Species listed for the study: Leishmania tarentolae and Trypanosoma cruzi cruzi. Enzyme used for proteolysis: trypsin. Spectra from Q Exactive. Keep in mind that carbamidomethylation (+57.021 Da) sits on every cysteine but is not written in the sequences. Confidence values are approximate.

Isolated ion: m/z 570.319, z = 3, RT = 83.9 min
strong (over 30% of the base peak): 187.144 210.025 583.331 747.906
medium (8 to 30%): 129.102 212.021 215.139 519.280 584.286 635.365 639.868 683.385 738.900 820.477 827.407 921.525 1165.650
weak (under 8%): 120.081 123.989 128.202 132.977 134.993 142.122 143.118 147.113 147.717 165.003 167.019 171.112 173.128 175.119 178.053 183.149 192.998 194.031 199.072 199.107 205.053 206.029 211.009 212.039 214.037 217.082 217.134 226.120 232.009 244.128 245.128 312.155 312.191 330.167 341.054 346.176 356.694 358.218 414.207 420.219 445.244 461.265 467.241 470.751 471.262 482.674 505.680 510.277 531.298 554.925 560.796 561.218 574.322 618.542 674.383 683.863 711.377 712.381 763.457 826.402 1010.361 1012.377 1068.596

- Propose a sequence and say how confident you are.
  TLESLPFTGKGGRFAK - very high

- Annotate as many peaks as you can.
  147.11  y1
635.37  y6
763.46  y7
820.48  y8
921.53  y9
461.27  y9²⁺
1068.60  y10
1165.65  y11
583.33  y11²⁺
639.87  y12²⁺
683.39  y13²⁺
747.91  y14²⁺
215.14  b2
129.10  y1-H2O
574.32  y11-H2O²⁺
674.38  y13-H2O²⁺
738.90  y14-H2O²⁺
187.14  a2
199.07  internal-ES-H2O
217.08  internal-ES
217.13  internal-PF-CO
245.13  internal-PF
312.16  internal-LES-H2O
330.17  internal-LES
346.18  internal-PFT
445.24  internal-SLPF
120.08  immonium F

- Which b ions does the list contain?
  b2.

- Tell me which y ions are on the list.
  y1, y6, y7, y8, y9, y10, y11, y12, y13 and y14.

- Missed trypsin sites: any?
  The count is 2, after K10 and R13.